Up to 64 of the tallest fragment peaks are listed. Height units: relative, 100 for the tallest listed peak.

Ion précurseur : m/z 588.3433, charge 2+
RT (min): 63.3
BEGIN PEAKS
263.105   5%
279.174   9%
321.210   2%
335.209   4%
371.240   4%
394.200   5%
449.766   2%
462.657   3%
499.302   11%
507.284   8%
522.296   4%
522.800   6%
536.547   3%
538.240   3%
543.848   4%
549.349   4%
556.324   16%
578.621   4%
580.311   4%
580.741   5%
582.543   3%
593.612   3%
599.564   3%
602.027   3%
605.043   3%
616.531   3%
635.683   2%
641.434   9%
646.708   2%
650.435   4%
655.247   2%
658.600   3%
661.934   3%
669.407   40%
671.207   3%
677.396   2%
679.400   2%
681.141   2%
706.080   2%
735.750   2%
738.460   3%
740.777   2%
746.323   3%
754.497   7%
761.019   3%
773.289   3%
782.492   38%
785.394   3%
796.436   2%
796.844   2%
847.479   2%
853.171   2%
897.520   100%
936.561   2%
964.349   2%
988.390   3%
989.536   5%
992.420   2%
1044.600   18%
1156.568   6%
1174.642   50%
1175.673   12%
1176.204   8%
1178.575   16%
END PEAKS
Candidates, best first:
1. RTIQGLIDFI (confidence 99%)
Intensity explained: 57%
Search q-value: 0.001
Protein match: Ubiquitin-like protein ATG12 (ATG12, O94817)
Taxon: Homo sapiens
Neutral mass: 1174.672 Da
Residues the ladder does not order: R1-I3
Peak assignments:
- 263.11: int. DF
- 279.17: y2
- 335.21: b6 2+
- 371.24: b3
- 394.20: y3
- 499.30: b4
- 507.28: y4
- 522.80: b9 2+
- 556.32: b5
- 669.41: b6
- 677.40: y6
- 754.50: a7
- 782.49: b7
- 897.52: b8
- 1044.60: b9
- 1175.67: precursor

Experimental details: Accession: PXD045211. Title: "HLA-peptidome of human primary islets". Derived from Homo sapiens. Sample conditions: material: pancreatic islets; clinical group: non-diabetic donor; treatment: none (untreated); extract: HLA class I-bound peptides (W6/32 immunoprecipitation). Peptides analyzed as is, no protease digest. Spectrometer: timsTOF SCP.